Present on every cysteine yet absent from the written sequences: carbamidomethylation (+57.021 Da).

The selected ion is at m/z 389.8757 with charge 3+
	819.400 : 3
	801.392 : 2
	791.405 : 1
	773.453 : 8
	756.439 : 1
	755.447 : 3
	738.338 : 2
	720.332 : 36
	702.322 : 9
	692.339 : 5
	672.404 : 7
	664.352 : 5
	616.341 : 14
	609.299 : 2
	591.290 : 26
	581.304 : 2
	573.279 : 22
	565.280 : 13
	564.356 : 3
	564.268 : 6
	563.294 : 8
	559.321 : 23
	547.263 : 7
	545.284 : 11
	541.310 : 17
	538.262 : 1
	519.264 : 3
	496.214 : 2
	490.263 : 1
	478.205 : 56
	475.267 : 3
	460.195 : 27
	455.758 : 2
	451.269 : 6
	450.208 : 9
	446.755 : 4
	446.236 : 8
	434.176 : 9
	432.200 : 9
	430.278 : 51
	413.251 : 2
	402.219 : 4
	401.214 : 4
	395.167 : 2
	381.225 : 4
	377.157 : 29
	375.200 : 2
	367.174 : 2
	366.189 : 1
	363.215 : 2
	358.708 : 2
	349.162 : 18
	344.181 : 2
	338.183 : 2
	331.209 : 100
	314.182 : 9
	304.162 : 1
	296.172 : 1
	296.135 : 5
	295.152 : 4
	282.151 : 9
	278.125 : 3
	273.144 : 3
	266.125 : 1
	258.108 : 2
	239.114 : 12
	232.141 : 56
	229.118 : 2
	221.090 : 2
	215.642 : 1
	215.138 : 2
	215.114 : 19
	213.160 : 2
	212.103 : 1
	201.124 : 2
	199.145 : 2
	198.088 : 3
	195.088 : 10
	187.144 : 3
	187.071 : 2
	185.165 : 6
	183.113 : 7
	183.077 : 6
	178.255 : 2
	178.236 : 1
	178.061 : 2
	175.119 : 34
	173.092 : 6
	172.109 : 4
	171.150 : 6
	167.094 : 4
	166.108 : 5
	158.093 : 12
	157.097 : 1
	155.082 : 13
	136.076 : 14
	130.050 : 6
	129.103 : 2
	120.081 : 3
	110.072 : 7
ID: EAGHTLEVVGR, 0.99
Elemental formula: C49H82N16O17
Theoretical neutral mass: 1166.6044 Da
Matched intensity: 66%
Backbone bonds with an ion: 8 of 10
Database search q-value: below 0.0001
Precursor neutral mass: 1166.605 Da
Ion assignments:
y3: 331.209
b5-H2O: 478.205
y2: 232.141
y4: 430.278
b7-H2O: 720.332
y1: 175.119
b4-H2O: 377.157
b6-H2O: 591.290
y5: 559.321
y2-NH3: 215.114
y5-H2O: 541.310
y1-NH3: 158.093
int HT: 239.114
int GH: 195.088
y3-NH3: 314.182
y7: 773.453
imm. H: 110.072
y6: 672.404
a2: 173.092
b2-H2O: 183.077
int VV-CO: 171.150
y3^2: 166.108
int GHT: 296.135
y8-H2O^2: 446.755
int GH-CO: 167.094
int TL-CO: 187.144
int GHT-H2O: 278.125
b8-H2O: 819.400
y7-H2O: 755.447
b4^2: 198.088
y9-H2O^2: 475.267
int VV: 199.145
int EV-CO: 201.124
a6: 581.304
a4: 367.174
b5: 496.214
b6: 609.299
int TL: 215.138
y4-NH3: 413.251
b3: 258.108
int EV: 229.118
b4: 395.167
y8^2: 455.758
b7: 738.338
int VG-CO: 129.103
int TLE: 344.181
int AGH: 266.125
y4^2: 215.642
int VG: 157.097

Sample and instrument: The sample was obtained from Moorella thermoacetica ATCC 39073. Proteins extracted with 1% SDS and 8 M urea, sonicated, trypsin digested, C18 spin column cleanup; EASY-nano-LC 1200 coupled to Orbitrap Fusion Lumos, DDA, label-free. The sample: strain: ATCC 39073. The protease used was trypsin. Measured on Orbitrap Fusion Lumos (HCD).